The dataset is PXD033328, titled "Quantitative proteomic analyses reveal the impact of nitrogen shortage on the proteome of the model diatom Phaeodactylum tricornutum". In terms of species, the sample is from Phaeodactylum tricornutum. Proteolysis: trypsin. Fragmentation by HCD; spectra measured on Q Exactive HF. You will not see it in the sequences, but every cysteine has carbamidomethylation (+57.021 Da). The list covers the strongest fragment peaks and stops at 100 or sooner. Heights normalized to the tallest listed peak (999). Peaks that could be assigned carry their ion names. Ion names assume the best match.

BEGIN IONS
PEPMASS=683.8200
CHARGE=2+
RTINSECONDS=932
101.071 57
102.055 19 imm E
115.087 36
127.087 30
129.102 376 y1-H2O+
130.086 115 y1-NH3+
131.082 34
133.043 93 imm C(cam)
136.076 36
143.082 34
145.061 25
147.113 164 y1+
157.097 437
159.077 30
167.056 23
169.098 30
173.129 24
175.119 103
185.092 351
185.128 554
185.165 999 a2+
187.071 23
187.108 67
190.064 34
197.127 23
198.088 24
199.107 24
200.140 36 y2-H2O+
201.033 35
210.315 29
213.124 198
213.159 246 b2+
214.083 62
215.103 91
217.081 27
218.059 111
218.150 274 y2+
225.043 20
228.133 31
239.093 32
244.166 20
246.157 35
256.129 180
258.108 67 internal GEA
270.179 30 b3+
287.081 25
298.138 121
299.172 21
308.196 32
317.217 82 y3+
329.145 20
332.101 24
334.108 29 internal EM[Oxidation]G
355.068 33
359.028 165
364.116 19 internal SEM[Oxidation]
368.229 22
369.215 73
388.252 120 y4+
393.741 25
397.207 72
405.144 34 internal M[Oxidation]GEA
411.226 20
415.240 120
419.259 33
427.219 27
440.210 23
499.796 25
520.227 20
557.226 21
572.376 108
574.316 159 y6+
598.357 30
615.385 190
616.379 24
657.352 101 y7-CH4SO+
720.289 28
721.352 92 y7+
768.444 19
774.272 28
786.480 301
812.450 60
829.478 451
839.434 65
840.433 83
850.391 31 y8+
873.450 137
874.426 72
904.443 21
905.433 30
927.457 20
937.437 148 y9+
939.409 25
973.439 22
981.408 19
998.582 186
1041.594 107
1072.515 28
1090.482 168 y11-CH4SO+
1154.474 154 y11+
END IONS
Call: LVGCSEM[Oxidation]GEAVAK
Probability: 0.99
Competing matches: -
Mass error: -1.0 ppm; Protein match: 3-isopropylmalate dehydrogenase (IPMDH, B7G1X8); Species: Phaeodactylum tricornutum; Precursor neutral mass: 1365.625 Da; Order not fixed by the main ion series: L1-V2, G8-E9